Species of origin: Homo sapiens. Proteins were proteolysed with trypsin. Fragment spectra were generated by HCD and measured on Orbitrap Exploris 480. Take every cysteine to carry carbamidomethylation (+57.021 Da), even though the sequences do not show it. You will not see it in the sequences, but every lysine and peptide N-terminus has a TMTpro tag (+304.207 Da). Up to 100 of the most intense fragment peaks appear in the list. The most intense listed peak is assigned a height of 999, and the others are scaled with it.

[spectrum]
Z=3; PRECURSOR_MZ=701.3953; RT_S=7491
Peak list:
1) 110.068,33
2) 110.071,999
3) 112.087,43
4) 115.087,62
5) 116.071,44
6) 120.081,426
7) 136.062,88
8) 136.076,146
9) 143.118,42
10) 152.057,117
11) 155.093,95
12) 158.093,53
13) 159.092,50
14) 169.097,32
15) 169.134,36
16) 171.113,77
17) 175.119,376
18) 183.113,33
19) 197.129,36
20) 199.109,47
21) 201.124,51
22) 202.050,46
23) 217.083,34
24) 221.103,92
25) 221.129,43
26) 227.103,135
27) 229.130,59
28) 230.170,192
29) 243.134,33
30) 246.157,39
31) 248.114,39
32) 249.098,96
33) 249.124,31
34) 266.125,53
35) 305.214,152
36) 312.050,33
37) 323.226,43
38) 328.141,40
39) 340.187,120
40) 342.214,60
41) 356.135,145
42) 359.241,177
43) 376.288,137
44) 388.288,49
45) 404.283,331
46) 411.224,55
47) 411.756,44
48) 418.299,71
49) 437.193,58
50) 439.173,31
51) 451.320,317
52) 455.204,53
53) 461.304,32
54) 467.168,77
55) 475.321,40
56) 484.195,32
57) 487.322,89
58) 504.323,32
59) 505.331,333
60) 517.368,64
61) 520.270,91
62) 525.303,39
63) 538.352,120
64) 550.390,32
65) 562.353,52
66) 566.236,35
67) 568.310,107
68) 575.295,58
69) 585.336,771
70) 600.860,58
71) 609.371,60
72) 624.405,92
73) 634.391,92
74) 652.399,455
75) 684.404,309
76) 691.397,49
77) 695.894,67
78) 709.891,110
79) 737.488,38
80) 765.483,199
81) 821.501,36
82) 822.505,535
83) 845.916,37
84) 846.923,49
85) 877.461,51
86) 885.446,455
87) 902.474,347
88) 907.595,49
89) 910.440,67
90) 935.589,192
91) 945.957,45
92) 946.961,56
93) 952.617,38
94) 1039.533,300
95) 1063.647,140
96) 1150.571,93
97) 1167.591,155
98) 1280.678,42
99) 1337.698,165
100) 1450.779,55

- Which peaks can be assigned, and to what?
  110.071 -> imm. H, 112.087 -> imm. R-NH3, 120.081 -> imm. F, 143.118 -> internal-LG-CO, 158.093 -> y1-NH3, 159.092 -> imm. W, 169.134 -> internal-VP-CO, 171.113 -> internal-LG, 175.119 -> y1, 197.129 -> internal-VP, 199.109 -> internal-PE-CO, 221.129 -> internal-TF-CO, 227.103 -> internal-PE, 229.130 -> y2-NH3, 243.134 -> internal-EL, 246.157 -> y2, 249.124 -> internal-TF, 266.125 -> internal-QH, 305.214 -> whole tag, 328.141 -> internal-HW[Dioxidation]-CO, 340.187 -> internal-PEL, 342.214 -> y3-NH3, 356.135 -> internal-HW[Dioxidation], 359.241 -> y3, 376.288 -> a1, 404.283 -> b1, 411.224 -> internal-PELA, 455.204 -> internal-HW[Dioxidation]V, 484.195 -> internal-QHW[Dioxidation], 487.322 -> b2-H2O, 505.331 -> b2, 520.270 -> y8^2, 568.310 -> y5-NH3, 575.295 -> y9-H2O^2, 585.336 -> y5, 600.860 -> b8^2, 624.405 -> a3, 634.391 -> b3-H2O, 652.399 -> b3, 684.404 -> y6, 709.891 -> b9^2, 737.488 -> a4, 765.483 -> b4, 822.505 -> b5, 885.446 -> y7-NH3, 902.474 -> y7, 907.595 -> a6, 935.589 -> b6, 1039.533 -> y8, 1063.647 -> b7, 1150.571 -> y9-NH3, 1167.591 -> y9, 1280.678 -> y10, 1337.698 -> y11, 1450.779 -> y12

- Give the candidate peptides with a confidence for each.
    VTFLGLQHW[Dioxidation]VPELAR (prob. 0.90)

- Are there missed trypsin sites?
  Missed sites: 0.

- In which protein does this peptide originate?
  Lactadherin (MFGE8, Q08431), residues 93 to 107.